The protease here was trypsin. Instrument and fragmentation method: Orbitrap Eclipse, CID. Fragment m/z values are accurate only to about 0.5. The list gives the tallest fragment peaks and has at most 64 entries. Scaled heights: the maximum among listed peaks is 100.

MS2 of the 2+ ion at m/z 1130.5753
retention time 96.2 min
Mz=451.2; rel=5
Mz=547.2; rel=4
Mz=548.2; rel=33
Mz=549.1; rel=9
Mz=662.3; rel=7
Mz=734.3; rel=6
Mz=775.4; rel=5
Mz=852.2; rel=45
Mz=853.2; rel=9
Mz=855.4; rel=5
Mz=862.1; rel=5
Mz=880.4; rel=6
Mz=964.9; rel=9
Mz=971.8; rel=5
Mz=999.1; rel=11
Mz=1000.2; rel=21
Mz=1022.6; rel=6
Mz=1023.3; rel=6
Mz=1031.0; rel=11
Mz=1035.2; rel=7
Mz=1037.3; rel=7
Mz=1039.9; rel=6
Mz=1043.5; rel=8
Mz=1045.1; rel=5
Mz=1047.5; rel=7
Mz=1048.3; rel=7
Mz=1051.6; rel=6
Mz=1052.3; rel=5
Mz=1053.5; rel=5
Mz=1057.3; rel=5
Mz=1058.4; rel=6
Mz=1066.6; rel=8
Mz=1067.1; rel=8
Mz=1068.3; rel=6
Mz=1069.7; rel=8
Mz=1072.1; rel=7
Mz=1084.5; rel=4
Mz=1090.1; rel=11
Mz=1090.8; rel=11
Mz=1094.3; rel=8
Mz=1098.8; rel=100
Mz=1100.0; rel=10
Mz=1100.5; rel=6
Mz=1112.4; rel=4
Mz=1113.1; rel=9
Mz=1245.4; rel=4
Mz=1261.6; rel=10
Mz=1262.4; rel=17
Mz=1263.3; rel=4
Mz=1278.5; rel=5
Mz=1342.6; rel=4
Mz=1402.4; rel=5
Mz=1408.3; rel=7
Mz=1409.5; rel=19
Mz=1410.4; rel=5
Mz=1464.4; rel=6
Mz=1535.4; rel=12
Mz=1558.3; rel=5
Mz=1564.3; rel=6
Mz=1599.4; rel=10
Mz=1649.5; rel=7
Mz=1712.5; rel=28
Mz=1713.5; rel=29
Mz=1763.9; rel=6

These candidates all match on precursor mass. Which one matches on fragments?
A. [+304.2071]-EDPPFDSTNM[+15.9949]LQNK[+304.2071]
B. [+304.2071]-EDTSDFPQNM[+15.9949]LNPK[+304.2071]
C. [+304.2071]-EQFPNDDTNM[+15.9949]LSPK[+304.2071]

Pick B, [+304.2071]-EDTSDFPQNM[+15.9949]LNPK[+304.2071]. Matched b and y ions by option: 3 for A, 9 for B and 4 for C.

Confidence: near certain, 99%
Interpreted peaks: y1 451.2, y2 548.2, y3 662.3, y4 775.4, b5 852.2, b5 M+1 853.2, b6 999.1, y8 1261.6, b12 1712.5, b12 M+1 1713.5